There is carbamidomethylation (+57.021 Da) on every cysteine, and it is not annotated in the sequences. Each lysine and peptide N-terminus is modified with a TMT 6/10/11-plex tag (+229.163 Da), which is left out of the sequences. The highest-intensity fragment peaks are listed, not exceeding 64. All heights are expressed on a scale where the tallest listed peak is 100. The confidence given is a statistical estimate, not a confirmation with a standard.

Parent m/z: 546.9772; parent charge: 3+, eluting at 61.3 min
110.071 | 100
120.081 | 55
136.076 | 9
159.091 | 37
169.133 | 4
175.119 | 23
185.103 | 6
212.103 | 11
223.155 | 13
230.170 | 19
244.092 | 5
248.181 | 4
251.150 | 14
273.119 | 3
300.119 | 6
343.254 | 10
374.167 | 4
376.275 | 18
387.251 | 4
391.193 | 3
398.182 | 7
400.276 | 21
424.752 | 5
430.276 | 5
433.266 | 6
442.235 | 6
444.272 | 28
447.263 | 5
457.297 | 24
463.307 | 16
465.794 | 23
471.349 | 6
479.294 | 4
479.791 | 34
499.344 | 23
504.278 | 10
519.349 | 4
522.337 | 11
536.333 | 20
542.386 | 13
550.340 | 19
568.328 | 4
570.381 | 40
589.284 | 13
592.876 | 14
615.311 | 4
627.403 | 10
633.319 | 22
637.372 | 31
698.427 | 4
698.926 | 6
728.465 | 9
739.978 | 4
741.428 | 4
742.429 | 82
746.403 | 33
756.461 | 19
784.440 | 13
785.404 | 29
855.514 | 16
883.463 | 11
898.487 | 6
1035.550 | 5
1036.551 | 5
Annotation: y1 +R at 175.119; y3 +TD at 391.193; y4 +I at 504.278; y5 +E at 633.319; y6 +L at 746.403; y7 +H at 883.463; y7^2 at 442.235; b1 +I at 343.254; b2 +N at 457.297; b3 +L at 570.381; b4 +W at 756.461; b5^2 +H at 447.263; b7^2 +LE at 568.328; y2-NH3 at 273.119; y3-NH3 at 374.167; y5-H2O at 615.311; a3 at 542.386; a4 at 728.465; imm(H) at 110.071; imm(W) at 159.091; tag ion at 230.170
Top hit: INLWHLEITDR
Confidence in the match: very strong, 99%
Alternative assignments: none in contention
Calculated mass: 1637.9092 Da | Explained intensity: 39% | Observed mass: 1637.910 Da

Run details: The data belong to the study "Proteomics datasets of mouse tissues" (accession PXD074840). Species sampled: Mus musculus. Conditions of this sample: strain: C57BL/6N; sex: male and female mixed in TMT set. Protease used: trypsin. Mass spectrometer: Orbitrap Exploris 240. Fragmentation method: HCD.